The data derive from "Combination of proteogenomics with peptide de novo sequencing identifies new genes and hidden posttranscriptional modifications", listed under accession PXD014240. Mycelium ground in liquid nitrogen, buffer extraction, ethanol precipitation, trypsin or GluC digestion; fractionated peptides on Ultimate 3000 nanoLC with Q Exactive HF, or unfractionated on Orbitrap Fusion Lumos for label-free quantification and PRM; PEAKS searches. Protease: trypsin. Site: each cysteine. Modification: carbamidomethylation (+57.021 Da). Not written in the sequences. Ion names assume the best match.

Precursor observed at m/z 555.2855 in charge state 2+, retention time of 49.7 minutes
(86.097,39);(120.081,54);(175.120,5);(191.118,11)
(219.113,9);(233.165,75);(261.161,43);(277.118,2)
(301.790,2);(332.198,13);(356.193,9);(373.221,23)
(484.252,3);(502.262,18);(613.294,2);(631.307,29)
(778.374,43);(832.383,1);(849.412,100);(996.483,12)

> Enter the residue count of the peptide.
Residue count: 9.

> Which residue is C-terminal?
R = arginine.

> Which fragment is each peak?
86.097 -> L/I immonium | 120.081 -> F immonium | 175.120 -> y1 | 191.118 -> FA-28 internal | 219.113 -> FA internal | 233.165 -> a2 | 261.161 -> b2 | 277.118 -> FE internal | 332.198 -> b3 | 356.193 -> y3-17 | 373.221 -> y3 | 484.252 -> y4-18 | 502.262 -> y4 | 613.294 -> y5-18 | 631.307 -> y5 | 778.374 -> y6 | 832.383 -> y7-17 | 849.412 -> y7 | 996.483 -> y8

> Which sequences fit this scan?
LFAFEEPTR, probability 99%

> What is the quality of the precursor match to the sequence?
Calculated m/z: 555.2849; error: +1.0 ppm.

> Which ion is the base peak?
m/z 849.412 is labelled y7, which refers to the last 7 residues (AFEEPTR), charge 1+.

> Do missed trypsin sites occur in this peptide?
No missed cleavages.